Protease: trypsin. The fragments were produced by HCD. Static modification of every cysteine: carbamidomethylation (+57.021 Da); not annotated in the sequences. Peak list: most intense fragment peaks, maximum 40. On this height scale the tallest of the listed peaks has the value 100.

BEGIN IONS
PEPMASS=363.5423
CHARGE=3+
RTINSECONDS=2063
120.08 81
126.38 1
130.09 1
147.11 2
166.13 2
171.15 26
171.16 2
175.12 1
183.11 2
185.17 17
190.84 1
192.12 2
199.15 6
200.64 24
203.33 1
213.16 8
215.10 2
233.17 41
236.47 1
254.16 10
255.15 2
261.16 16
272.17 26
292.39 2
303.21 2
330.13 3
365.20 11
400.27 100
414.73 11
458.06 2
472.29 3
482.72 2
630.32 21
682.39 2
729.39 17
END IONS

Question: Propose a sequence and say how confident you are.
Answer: FLVVDDPRK [99%]

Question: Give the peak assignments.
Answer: imm F = 120.08, y1-NH3+ = 130.09, y1+ = 147.11, internal VV-CO = 171.15, internal LV-CO = 185.17, y3-NH3++ = 192.12, internal VV = 199.15, y3++ = 200.64, internal LV = 213.16, internal VD = 215.10, a2+ = 233.17, internal PR = 254.16, b2+ = 261.16, y2+ = 303.21, internal VDD = 330.13, y6++ = 365.20, y3+ = 400.27, y7++ = 414.73, y5+ = 630.32, y6+ = 729.39

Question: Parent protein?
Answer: Ras association domain-containing protein 1 (RASSF1, Q9NS23), residues 237 to 245.

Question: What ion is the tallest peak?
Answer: Ion: y3+. m/z: 400.27. Corresponds to the last 3 residues (PRK), charge 1+.

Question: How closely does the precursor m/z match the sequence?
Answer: The deviation from the calculated m/z of 363.5415 is +2.3 ppm.

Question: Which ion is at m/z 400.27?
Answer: The peak at m/z 400.27 comes from y3+, that is, the last 3 residues (PRK), charge 1+.